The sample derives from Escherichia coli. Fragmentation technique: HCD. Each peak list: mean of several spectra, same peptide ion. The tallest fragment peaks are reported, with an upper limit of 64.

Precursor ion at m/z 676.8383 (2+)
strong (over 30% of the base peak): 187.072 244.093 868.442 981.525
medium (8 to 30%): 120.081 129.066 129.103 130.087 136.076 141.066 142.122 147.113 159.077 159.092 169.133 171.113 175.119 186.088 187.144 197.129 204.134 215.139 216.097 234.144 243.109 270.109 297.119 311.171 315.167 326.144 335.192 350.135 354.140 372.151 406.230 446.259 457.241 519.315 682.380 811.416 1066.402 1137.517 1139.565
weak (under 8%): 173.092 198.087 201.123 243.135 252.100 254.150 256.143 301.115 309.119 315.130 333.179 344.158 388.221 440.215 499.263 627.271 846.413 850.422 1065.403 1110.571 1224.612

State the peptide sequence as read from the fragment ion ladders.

The precursor m/z of 676.8383 at charge 2+ translates to a neutral mass of 1351.662 Da.

The y series is read from the C-terminus and starts from water plus a proton (19.018):
y1 147.113: +128.095 = K
y2 234.144: +87.031 = S
y3 335.192: +101.048 = T
y4 406.230: +71.038 = A
y5 519.315: +113.085 = L/I
y6 682.380: +163.065 = Y
y7 811.416: +129.036 = E
y8 868.442: +57.026 = G
y9 981.525: +113.083 = L/I
y10 1110.571: +129.046 = E
y 1224.612: +114.041 = maybe N, or G + G
Last y ion to whole peptide (MH+): 128.06 = maybe Q, or A + G; order not shown

b series read N-terminus first; origin at a proton (1.007):
b 129.066: +128.059 = maybe Q, or A + G; order not shown
b 186.088: +57.022 = G
b 243.109: +57.021 = G
b 372.151: +129.042 = E

The steps fix <gap 128.059>GGELGEYLATSK, where a mass stands for residues that they leave open. Read L as L or I.

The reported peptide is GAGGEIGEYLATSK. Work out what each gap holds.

GA weighs 128.059, for the gap of 128.059.
Peptide mass: 1351.662 Da (calculated).

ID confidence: almost certain
Fragment assignments:
- 147.113: y1
- 234.144: y2
- 335.192: y3
- 406.230: y4
- 519.315: y5
- 682.380: y6
- 811.416: y7
- 868.442: y8
- 981.525: y9
- 1110.571: y10
- 1224.612: y12
- 129.066: b2
- 186.088: b3
- 243.109: b4
- 372.151: b5
- 129.103: y1-H2O
- 130.087: y1-NH3
- 388.221: y4-H2O
- 850.422: y8-H2O
- 354.140: b5-H2O
- 344.158: a5
- 159.077: int GE-CO
- 171.113: int IG
- 173.092: int AT
- 187.072: int GE
- 215.139: int EI-CO
- 243.135: int EI
- 244.093: int GGE
- 315.130: int AGGE
- 350.135: int GEY
- 136.076: imm(Y)